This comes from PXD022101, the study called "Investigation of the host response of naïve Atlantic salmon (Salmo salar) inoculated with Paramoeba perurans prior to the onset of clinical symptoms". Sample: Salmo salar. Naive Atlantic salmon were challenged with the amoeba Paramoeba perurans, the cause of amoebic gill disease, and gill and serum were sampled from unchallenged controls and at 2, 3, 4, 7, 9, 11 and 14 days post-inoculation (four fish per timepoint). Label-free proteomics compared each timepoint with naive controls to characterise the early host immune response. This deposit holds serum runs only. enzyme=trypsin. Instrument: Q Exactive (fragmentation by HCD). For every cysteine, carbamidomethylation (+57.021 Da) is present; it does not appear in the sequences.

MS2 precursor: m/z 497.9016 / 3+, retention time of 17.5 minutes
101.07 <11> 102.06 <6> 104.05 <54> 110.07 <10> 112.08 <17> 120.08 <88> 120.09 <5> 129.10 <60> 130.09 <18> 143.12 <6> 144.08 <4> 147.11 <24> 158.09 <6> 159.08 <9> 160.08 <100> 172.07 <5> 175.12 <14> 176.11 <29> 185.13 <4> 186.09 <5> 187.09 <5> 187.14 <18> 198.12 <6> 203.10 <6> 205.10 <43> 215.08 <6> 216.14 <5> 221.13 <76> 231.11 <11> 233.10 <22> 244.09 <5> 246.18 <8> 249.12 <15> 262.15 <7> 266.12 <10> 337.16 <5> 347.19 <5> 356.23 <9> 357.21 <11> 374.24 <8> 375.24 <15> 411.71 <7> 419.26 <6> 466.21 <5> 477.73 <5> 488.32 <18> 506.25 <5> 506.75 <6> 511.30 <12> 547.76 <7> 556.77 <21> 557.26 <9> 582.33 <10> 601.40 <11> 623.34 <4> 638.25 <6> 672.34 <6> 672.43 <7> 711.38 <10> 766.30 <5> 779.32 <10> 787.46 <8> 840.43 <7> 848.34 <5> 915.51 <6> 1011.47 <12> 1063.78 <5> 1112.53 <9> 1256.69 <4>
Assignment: MTFTGNEEAHQVK
How sure: high
Runners-up: -
Intensity explained: 62%; Backbone bonds with an ion: 11 of 12; Source protein: ferroxidase (f5, A0A1S3NXF1); Species: Salmo salar
Fragment annotation:
mz,ion
147.11,y1
246.18,y2
374.24,y3
511.30,y4
582.33,y5
711.38,y6
840.43,y7
477.73,y8²⁺
506.25,y9²⁺
1112.53,y10
556.77,y10²⁺
233.10,b2
129.10,y1-H2O
130.09,y1-NH3
356.23,y3-H2O
357.21,y3-NH3
347.19,y6-H2O²⁺
411.71,y7-H2O²⁺
547.76,y10-H2O²⁺
215.08,b2-H2O
205.10,a2
159.08,int TG
172.07,int GN
221.13,int TF-CO
231.11,int TF-H2O
244.09,int NE
249.12,int TF
266.12,int HQ
337.16,int AHQ
101.07,imm(Q)
102.06,imm(E)
104.05,imm(M)
110.07,imm(H)
120.08,imm(F)
506.75,y9²⁺ 13C
Likely also present: KTESKQDALLLSR, charge 3, m/z 496.95; its peaks: y1 175.12, y2 262.15, y3 375.24, y4 488.32, y5 601.40, y7 787.46